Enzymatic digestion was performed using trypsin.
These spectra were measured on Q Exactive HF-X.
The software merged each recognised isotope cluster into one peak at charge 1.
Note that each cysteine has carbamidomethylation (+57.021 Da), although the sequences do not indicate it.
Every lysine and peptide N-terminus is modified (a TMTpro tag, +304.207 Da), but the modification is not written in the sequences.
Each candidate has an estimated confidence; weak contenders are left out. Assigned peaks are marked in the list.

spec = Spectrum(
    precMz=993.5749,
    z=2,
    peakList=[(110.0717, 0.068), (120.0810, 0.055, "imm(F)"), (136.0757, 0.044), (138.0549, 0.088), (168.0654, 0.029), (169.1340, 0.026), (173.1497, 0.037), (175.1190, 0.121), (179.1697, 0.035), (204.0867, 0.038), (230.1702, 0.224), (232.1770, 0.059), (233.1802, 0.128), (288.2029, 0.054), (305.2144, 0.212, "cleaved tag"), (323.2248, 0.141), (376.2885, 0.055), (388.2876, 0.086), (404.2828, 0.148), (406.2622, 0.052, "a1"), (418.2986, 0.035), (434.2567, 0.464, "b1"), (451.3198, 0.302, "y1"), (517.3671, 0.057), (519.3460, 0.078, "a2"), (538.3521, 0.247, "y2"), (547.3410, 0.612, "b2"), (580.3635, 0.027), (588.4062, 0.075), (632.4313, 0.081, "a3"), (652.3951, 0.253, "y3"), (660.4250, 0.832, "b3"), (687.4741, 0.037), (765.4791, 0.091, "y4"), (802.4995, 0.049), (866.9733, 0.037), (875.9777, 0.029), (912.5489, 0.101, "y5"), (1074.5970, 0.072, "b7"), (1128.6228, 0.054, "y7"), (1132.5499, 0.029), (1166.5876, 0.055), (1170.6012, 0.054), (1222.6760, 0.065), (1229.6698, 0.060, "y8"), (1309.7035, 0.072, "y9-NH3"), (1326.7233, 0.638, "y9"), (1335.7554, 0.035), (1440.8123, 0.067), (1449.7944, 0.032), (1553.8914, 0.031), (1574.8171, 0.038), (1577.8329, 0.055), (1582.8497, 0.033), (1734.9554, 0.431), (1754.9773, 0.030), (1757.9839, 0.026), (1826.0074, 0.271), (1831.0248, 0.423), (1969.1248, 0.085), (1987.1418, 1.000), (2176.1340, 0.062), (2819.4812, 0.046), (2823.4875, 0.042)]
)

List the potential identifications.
{"EIIPTSEFINSK": 0.99}

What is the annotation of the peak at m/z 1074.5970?
m/z 1074.5970, ion b7, the first 7 residues (EIIPTSE), charge 1+.

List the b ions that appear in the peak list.
b1, b2, b3 and b7.

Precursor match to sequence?
m/z (calc) = 993.5738; error = +1.1 ppm.

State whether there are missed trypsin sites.
None.